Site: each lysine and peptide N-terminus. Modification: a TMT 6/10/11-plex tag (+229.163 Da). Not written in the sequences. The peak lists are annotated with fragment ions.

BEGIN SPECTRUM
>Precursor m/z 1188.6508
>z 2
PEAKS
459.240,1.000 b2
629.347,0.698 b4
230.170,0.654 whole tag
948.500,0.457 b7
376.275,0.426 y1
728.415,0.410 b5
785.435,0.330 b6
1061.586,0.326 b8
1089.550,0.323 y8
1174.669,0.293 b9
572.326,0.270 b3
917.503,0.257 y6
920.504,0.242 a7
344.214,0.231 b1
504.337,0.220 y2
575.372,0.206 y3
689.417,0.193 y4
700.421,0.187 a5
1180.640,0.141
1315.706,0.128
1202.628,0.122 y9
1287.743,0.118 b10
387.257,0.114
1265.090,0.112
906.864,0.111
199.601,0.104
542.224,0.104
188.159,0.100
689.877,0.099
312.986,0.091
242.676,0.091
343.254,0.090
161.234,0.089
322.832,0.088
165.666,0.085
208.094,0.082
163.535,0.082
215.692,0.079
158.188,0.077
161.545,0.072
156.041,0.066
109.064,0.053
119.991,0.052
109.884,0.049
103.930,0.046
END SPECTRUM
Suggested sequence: NDLGVGYLLIGDNNNAQK (confidence 0.99)
Chemical formula: C98[13C]8H172N26[15N]2O33 | Theoretical neutral mass: 2375.2851 Da | Error: +0.8 ppm | Explained intensity: 76% | Order not fixed by the main ion series: G11-D12

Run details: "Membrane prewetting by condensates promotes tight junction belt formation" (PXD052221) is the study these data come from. The sample originates from Canis lupus familiaris. The sample: strain: MDCK-II. Digested with trypsin. Analysis was carried out on Orbitrap Fusion Lumos.